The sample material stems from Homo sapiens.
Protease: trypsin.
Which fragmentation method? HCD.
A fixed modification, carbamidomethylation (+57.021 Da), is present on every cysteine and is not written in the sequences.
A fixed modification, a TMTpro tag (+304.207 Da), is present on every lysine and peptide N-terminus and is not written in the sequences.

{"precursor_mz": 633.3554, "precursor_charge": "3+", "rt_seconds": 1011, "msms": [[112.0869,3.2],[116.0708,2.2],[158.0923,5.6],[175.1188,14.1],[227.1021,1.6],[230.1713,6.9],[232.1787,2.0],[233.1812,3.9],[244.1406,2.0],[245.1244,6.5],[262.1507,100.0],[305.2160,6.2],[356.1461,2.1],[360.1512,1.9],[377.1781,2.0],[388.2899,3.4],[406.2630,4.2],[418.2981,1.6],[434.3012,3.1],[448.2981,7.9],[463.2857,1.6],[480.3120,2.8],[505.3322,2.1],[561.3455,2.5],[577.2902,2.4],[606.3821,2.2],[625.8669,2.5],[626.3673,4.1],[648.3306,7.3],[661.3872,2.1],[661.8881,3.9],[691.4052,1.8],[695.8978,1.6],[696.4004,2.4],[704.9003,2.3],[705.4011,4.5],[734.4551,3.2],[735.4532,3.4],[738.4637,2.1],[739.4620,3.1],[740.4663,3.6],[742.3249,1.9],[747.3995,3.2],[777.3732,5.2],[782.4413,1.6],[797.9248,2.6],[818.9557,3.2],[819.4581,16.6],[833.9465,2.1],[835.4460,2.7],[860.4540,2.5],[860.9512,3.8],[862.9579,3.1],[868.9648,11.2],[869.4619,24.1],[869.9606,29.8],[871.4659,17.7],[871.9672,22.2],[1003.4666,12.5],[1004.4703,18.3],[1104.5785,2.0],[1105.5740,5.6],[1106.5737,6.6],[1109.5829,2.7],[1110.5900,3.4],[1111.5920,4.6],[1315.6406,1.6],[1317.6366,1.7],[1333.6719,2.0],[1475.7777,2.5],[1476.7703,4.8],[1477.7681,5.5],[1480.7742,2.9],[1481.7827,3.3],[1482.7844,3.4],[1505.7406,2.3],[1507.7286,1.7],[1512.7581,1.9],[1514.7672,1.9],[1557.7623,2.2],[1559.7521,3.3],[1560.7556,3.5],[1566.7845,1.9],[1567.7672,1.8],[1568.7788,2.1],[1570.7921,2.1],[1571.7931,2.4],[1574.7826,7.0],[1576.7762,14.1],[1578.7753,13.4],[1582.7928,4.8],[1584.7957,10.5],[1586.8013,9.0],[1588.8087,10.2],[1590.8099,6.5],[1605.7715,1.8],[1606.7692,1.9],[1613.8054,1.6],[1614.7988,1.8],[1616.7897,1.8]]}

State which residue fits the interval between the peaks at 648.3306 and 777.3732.
A difference of 129.0426 is observed; it matches glutamate (E), residue mass 129.0426.

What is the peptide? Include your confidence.
TGKPEEASLDSR (0.99)

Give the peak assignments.
immonium R-17 112.09
y(1)-17 158.09
y(1) 175.12
y(2)-18 244.14
y(2)-17 245.12
y(2) 262.15
tag ion 305.22
internal-PEE 356.15
y(3)-17 360.15
y(3) 377.18
b(1) 406.26
b(3)^2 448.30
b(2) 463.29
b(5)^2 561.35
y(5) 577.29
b(6)^2 625.87
y(6) 648.33
b(7)^2 661.39
b(8)-18^2 695.90
b(8)-18^2 iso1 696.40
b(8)^2 704.90
y(7) 777.37
b(10)^2 818.96
y(9) 1003.47
y(11)-17 1475.78

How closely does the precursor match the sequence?
Theory gives m/z 633.3540; the error is then +2.2 ppm.

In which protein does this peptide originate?
Replication termination factor 2 (RTF2, Q9BY42), residues 225 to 236.

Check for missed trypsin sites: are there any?
No, none.